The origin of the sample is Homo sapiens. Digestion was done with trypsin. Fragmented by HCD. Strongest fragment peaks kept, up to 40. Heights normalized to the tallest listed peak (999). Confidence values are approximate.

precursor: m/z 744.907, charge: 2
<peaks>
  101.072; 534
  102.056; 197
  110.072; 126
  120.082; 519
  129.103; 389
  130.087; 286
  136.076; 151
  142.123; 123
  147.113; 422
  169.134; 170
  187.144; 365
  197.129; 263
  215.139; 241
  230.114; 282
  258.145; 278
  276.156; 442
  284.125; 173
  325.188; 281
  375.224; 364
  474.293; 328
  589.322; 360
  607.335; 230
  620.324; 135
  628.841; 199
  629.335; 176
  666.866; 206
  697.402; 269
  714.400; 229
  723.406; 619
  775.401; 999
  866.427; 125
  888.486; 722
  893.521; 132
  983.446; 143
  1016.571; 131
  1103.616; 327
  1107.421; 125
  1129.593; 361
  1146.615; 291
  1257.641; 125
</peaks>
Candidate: LTQSK[Carbamyl]IWDVVEK
Probability: 70%
Also possible: [Carbamyl]-LTQSKIWDVVEK 30%
The site of the modification is ambiguous.
Measured neutral mass: 1487.799 Da
Fragment matches (first sequence):
147.113,y1
276.156,y2
375.224,y3
474.293,y4
589.322,y5
775.401,y6
888.486,y7
1146.615,y9
215.139,b2
607.335,b10^2
129.103,y1-H2O
130.087,y1-NH3
258.145,y2-H2O
1129.593,y9-NH3
1257.641,y10-NH3
628.841,y10-H2O^2
629.335,y10-NH3^2
197.129,b2-H2O
325.188,b3-H2O
187.144,a2
230.114,int. TQ
101.072,imm Q
102.056,imm E